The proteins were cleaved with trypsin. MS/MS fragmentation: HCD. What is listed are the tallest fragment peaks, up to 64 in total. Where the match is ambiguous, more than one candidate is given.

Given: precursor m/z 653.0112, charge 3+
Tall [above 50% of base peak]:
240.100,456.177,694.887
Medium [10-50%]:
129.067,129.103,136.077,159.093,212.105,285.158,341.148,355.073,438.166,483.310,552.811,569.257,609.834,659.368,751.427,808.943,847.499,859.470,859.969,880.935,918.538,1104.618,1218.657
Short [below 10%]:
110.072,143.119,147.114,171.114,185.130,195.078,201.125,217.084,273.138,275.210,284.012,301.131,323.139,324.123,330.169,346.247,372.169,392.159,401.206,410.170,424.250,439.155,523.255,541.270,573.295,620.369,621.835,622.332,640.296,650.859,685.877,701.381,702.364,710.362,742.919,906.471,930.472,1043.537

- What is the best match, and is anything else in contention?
  [Gln->pyro-Glu]-QQTDIAVNWAGGLHHAKK (prob. 99%)

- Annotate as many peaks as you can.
  694.887: y13(2+), 240.100: b2, 456.177: b4, 609.834: y11(2+), 659.368: y12(2+), 847.499: y8, 918.538: y9, 438.166: b4-18, 751.427: y14(2+), 859.969: y16(2+) 13C, 341.148: b3, 808.943: y15(2+), 859.470: y16(2+), 129.103: y1-18, 212.105: a2, 159.093: imm(W), 1104.618: y10, 129.067: internal AG, 285.158: internal AVN, 483.310: y4, 1218.657: y11, 552.811: y10(2+), 569.257: b5, 273.138: internal NW-28, 620.369: y5, 147.114: y1, 217.084: internal TD, 439.155: b4-17, 541.270: a5, 640.296: b6, 275.210: y2, 323.139: b3-18, 301.131: internal NW, 346.247: y3, 185.130: internal IA, 110.072: imm(H), 742.919: y14-17(2+), 143.119: internal AV-28, 330.169: internal TDI, 372.169: internal NWA, 324.123: b3-17, 650.859: y12-17(2+), 401.206: internal TDIA, 171.114: internal AV, 424.250: y8(2+)